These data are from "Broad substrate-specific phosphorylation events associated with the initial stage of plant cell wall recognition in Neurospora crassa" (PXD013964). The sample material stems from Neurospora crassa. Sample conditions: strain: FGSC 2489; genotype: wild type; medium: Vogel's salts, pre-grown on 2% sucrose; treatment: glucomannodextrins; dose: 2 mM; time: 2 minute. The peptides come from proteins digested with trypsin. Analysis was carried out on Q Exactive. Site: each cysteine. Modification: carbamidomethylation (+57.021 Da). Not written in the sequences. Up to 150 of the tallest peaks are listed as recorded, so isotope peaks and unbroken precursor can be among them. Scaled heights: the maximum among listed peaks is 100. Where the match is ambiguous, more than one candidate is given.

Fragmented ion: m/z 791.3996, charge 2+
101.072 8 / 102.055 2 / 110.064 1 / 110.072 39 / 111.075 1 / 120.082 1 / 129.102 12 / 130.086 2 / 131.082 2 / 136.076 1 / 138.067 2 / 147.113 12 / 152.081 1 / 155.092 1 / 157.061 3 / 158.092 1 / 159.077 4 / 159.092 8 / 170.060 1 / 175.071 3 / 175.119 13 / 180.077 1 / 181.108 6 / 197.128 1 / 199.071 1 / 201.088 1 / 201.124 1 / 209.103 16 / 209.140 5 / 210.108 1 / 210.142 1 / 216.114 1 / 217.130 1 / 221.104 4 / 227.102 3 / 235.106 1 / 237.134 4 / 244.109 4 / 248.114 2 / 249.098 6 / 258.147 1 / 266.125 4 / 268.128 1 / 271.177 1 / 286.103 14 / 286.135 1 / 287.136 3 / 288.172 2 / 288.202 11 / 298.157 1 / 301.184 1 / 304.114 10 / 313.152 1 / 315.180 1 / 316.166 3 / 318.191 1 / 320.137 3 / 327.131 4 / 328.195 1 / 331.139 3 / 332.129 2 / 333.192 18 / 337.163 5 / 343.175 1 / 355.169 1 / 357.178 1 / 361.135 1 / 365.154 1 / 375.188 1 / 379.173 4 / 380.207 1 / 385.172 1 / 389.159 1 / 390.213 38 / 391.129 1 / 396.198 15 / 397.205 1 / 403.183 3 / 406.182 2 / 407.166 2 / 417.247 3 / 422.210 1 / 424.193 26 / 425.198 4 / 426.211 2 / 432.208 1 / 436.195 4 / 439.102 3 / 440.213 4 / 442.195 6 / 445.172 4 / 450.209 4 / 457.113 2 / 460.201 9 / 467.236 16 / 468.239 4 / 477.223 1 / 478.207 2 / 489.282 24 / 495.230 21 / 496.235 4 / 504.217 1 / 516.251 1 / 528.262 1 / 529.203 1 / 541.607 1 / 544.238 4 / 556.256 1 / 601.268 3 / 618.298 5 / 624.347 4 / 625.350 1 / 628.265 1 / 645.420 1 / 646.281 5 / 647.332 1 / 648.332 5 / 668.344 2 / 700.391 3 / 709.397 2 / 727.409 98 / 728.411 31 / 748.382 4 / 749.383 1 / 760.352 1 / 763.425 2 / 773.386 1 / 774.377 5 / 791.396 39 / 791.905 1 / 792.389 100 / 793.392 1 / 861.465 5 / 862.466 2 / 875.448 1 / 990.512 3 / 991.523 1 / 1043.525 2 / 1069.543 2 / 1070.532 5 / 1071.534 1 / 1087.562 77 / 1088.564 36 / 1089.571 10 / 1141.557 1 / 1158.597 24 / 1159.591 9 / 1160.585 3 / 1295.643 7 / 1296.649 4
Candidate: SAQHAPEITTEELR, 0.99
Modifications: none | Chemical formula: C66H108N20O25 | Bonds covered: 11 of 13 | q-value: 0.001 | Protein: S-adenosylmethionine synthase (eth-1, P48466) | Protein positions: 205-218 | Peptide ends: one end was not made by the enzyme
Peak assignments: 175.119 = y1 +R | 288.202 = y2 +L | 417.247 = y3 +E | 647.332 = y5 +TE | 748.382 = y6 +T | 861.465 = y7 +I | 990.512 = y8 +E | 1087.562 = y9 +P | 1158.597 = y10 +A | 648.332 = y11++ +H | 159.077 = b2 +SA | 287.136 = b3 +Q | 424.193 = b4 +H | 495.230 = b5 +A | 158.092 = y1-NH3 | 271.177 = y2-NH3 | 1069.543 = y9-H2O | 1070.532 = y9-NH3 | 406.182 = b4-H2O | 407.166 = b4-NH3 | 477.223 = b5-H2O | 478.207 = b5-NH3 | 131.082 = a2 | 396.198 = a4 | 467.236 = a5 | 791.396 = precursor++ | 337.163 = int AQH | 101.072 = immonium Q | 102.055 = immonium E | 110.072 = immonium H | 111.075 = immonium H 13C | 397.205 = a4 13C | 425.198 = b4 13C | 468.239 = a5 13C | 496.235 = b5 13C | 749.383 = y6 13C | 862.466 = y7 13C | 991.523 = y8 13C | 1071.534 = y9-NH3 13C | 1088.564 = y9 13C | 1089.571 = y9 13C2 | 1159.591 = y10 13C | 1160.585 = y10 13C2